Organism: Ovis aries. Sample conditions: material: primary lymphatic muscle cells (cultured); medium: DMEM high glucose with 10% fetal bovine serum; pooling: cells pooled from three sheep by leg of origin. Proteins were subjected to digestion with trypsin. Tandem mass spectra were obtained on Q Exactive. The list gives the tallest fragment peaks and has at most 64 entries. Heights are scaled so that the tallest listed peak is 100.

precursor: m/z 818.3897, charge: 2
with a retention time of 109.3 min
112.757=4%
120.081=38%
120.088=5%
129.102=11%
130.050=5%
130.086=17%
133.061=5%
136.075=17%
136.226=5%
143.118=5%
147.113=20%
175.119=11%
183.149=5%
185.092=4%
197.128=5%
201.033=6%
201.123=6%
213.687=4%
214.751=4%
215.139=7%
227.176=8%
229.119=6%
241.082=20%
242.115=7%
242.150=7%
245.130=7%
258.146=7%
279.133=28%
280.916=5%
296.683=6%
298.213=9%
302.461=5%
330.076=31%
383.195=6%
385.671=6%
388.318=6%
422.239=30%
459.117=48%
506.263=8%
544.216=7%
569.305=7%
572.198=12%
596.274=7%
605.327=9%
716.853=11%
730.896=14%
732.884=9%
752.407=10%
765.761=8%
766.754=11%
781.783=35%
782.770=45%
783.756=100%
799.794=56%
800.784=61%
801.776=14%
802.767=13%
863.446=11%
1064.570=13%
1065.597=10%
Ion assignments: y1 = 147.113, y4 = 506.263, y5 = 605.327, y6 = 752.407, y9 = 1064.570, b2 = 201.033, b3 = 330.076, b4 = 459.117, b5 = 572.198, y1-H2O = 129.102, y1-NH3 = 130.086, y7-NH3 = 863.446, IAL internal = 298.213, imm F = 120.081
Match: C[+39.9949]GEEIALQFVDLMK, favoured
Measured neutral mass: 1634.765 Da